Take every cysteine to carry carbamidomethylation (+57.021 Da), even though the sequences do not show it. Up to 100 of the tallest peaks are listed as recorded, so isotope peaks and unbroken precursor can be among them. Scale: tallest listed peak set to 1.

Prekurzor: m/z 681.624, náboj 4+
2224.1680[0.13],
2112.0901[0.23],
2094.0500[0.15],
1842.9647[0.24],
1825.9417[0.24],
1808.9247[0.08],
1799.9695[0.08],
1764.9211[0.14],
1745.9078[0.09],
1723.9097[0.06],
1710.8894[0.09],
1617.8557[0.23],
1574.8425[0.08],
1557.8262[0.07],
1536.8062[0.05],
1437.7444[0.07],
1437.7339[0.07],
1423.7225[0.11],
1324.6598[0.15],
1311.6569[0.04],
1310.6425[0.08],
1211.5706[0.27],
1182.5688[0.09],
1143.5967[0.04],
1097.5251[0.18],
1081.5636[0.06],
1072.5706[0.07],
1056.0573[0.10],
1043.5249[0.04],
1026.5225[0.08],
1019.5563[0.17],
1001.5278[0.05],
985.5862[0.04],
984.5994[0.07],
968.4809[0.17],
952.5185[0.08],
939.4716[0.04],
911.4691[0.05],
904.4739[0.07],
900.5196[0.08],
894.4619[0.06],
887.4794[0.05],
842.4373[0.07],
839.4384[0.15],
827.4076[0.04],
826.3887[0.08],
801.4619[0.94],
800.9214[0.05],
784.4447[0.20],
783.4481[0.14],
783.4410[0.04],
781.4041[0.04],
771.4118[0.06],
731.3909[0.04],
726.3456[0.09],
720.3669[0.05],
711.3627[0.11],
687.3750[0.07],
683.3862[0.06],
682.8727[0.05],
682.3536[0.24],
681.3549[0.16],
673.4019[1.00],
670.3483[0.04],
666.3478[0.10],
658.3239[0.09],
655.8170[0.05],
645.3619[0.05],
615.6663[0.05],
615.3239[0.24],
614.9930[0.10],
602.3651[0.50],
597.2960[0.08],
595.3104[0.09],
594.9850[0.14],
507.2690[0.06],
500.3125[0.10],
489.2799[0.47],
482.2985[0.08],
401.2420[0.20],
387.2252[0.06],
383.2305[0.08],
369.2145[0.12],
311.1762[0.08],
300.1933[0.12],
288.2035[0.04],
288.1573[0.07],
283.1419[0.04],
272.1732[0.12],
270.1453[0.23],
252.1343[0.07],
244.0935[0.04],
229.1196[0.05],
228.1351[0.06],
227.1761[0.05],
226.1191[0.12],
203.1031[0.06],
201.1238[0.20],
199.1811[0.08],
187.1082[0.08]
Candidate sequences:
#1 VTSVLIGASRPEQLEENVQALSNLR (0.99)
Mods: none; Formula: C116H199N35O40; Calculated mass: 2722.4614 Da; Cleavages seen: 12 of 24; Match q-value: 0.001; Species: Enterobacter cloacae; Observed mass: 2722.467 Da; Stretches of unproven order: V1-T2, G7-R10, P11-N17, S22-N23, L24-R25
What each peak is: 673.4019 -> y6; 801.4619 -> y7; 602.3651 -> y5; 489.2799 -> y4; 270.1453 -> b3-H2O; 401.2420 -> internal TSVL; 784.4447 -> y7-NH3; 201.1238 -> b2; 2094.0500 -> y19-NH3; 783.4481 -> y7-H2O; 2224.1680 -> y20; 300.1933 -> internal SVL; 369.2145 -> b4-H2O; 1056.0573 -> y19(2+); 500.3125 -> b5; 482.2985 -> b5-H2O; 900.5196 -> y8; 288.1573 -> b3; 984.5994 -> b10; 387.2252 -> b4; 288.2035 -> y2

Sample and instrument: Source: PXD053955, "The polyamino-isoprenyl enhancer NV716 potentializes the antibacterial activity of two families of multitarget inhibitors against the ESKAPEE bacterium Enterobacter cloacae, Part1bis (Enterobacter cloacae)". The biological source of the sample is Enterobacter cloacae. Sample conditions: strain: ATCC 23355; material: cell lysate; extract: streptavidin enrichment of click-labelled proteins. The peptides result from digestion with trypsin. The peptides were measured on Q Exactive Plus. Charge deconvolution was applied to those fragments whose charge was readable.